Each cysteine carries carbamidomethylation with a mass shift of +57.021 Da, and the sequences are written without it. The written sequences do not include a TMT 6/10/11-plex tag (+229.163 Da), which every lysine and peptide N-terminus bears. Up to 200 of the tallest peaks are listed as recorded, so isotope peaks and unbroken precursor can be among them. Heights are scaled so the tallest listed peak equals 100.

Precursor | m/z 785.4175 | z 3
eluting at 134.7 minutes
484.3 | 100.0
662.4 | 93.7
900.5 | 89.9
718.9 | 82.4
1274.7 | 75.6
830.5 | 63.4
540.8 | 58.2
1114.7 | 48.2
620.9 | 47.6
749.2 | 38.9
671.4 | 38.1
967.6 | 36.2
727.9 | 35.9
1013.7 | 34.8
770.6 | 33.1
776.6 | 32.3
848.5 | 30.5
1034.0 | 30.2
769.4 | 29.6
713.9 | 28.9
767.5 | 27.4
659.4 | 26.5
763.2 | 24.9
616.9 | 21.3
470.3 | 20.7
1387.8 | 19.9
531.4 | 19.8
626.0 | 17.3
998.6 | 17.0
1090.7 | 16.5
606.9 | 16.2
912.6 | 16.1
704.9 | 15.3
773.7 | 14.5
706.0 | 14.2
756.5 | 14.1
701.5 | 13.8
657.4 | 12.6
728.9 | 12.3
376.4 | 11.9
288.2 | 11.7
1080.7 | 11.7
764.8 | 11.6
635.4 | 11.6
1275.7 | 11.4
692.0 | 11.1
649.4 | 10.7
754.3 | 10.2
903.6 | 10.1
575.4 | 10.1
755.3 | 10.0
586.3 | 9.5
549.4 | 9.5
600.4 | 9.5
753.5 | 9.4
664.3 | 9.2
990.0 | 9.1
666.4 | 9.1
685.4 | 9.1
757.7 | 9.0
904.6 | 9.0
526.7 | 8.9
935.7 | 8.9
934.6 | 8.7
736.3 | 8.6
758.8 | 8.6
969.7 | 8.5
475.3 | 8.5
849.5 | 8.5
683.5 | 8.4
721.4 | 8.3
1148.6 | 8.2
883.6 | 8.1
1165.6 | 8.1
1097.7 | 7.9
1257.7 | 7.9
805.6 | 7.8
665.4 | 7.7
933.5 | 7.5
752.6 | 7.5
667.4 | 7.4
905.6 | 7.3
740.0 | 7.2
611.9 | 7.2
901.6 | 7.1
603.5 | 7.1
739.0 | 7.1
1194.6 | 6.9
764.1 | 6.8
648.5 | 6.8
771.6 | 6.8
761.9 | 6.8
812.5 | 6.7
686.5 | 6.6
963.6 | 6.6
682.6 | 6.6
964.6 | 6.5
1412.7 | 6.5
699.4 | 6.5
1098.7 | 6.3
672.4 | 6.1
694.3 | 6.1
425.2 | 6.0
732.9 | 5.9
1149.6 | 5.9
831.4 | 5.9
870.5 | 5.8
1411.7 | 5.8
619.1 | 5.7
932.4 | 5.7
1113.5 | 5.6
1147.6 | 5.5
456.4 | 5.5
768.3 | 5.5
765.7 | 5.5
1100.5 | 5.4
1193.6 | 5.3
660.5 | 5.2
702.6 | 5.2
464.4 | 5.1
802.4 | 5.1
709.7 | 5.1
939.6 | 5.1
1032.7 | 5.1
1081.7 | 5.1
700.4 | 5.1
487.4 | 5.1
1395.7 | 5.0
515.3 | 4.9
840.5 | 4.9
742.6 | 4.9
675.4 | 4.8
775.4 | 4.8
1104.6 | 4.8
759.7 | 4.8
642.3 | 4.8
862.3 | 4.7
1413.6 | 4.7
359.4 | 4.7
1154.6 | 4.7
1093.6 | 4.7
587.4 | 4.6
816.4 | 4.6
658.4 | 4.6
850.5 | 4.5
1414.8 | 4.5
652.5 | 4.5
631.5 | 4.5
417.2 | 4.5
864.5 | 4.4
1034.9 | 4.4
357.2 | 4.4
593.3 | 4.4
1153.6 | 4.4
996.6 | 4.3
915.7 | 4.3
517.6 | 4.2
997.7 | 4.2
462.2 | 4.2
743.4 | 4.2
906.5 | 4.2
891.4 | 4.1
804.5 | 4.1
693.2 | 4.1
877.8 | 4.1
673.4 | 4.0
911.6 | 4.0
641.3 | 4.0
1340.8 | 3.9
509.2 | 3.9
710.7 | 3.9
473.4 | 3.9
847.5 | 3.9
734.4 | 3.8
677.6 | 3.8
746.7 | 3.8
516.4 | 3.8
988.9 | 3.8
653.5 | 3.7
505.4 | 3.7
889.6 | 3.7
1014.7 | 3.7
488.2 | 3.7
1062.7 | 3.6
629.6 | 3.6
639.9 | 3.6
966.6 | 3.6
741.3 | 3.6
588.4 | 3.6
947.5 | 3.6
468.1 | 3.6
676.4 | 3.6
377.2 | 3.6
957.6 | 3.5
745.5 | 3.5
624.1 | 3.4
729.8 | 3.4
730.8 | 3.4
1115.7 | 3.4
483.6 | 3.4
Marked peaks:
y2: 288.2
y3: 417.2
b2-NH3: 470.3
b6(2+): 484.3
b2: 487.4
y4: 531.4
b7(2+): 540.8
b3: 600.4
b8(2+): 620.9
y5: 659.4
y5 iso1: 660.5
b9-H2O(2+): 662.4
b9(2+): 671.4
b4-H2O: 683.5
b4: 701.5
b4 iso1: 702.6
b10-H2O(2+): 718.9
b10(2+): 727.9
y12(2+): 763.2
y6-H2O: 769.4
b5: 830.5
b5 iso1: 831.4
b12(2+): 848.5
y7: 900.5
y7 iso1: 901.6
b13-H2O(2+): 903.6
b13(2+): 912.6
y15(2+): 934.6
b6: 967.6
b14(2+): 969.7
y16(2+): 998.6
y8: 1013.7
y8 iso1: 1014.7
b15(2+): 1034.0
b7: 1080.7
b7 iso1: 1081.7
b16(2+): 1090.7
y9: 1114.7
y9 iso1: 1115.7
y10: 1274.7
y10 iso1: 1275.7
y11: 1387.8
ID: EQLTEHLCTIIQQNELR
Certainty: firm
PTMs: only the fixed ones | Chemical formula: C97[13C]4H169N28[15N]O33S | Theoretical neutral mass: 2353.2263 Da | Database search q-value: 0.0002 | Protein match: RAB6-interacting golgin (GORAB, Q5T7V8) | Protein positions: 246-262 | Precursor neutral mass: 2353.231 Da

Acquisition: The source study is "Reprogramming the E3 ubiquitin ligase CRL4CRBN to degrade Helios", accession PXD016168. organism=Homo sapiens. The sample: run type: fraction series; strain: Jurkat; material: cells; health: T-cell acute lymphoblastic leukemia cell line; time: 4 hours; tmt channels: vehicle (DMSO) x3, ALV1 1 µM, ALV2 1 µM; fraction: 15. Proteolytic enzyme: trypsin. The instrument was Orbitrap Fusion Lumos, and the fragmentation method was CID. Fragment tolerance: 0.5 m/z.